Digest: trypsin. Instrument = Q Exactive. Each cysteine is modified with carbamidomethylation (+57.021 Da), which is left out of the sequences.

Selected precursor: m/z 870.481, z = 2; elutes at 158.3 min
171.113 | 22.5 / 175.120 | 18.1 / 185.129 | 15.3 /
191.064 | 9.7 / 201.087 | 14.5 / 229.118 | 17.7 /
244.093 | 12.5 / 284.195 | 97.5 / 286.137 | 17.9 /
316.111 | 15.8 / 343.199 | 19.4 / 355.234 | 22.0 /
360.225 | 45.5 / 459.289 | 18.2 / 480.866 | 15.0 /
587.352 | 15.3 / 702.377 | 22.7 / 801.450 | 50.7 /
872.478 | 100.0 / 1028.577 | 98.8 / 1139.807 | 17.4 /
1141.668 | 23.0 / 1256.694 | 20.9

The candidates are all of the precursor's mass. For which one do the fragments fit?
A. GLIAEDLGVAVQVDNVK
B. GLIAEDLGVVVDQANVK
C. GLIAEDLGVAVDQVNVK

C, that is, GLIAEDLGVAVDQVNVK. Matching b and y ions: 10 for A, 8 for B and 12 for C.

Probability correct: 99%
Explained peaks:
360.225  y3
459.289  y4
587.352  y5
702.377  y6
801.450  y7
872.478  y8
1028.577  y10
1141.668  y11
1256.694  y12
171.113  b2
284.195  b3
355.234  b4
343.199  y3-NH3
185.129  int IA
201.087  int AE
229.118  int DL
244.093  int DQ
316.111  int AED